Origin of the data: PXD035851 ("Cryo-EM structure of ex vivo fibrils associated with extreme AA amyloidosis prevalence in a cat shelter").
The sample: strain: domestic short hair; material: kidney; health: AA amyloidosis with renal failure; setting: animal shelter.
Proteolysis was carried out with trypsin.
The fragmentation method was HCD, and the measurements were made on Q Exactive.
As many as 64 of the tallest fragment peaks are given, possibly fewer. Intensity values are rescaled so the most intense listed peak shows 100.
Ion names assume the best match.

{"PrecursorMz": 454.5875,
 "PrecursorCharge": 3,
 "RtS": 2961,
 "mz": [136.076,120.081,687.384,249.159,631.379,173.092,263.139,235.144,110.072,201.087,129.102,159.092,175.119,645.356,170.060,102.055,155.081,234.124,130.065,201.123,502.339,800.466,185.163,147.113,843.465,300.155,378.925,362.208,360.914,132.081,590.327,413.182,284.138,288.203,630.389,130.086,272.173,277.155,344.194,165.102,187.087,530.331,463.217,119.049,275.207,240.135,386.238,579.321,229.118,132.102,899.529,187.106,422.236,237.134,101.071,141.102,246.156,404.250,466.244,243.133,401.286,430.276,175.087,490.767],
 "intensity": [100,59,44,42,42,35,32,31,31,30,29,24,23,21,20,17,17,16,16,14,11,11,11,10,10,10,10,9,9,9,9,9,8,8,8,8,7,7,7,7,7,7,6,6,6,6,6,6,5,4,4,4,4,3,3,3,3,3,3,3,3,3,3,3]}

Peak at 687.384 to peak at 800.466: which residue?
Delta = 113.082; match: leucine or isoleucine (L/I) (residue mass 113.084).

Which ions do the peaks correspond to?
- 102.06: imm(E)
- 129.10: y1-18
- 130.09: y1-17
- 136.08: imm(Y)
- 147.11: y1
- 159.09: imm(W)
- 173.09: a2
- 201.09: b2
- 275.21: y2
- 300.16: b3
- 344.19: y5^2+
- 362.21: int. VYV
- 386.24: y3-18
- 404.25: y3
- 413.18: int. PWE
- 463.22: b4
- 590.33: y4
- 687.38: y5
- 800.47: y6
- 899.53: y7

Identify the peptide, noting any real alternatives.
AEVYVIPWEKK (99%)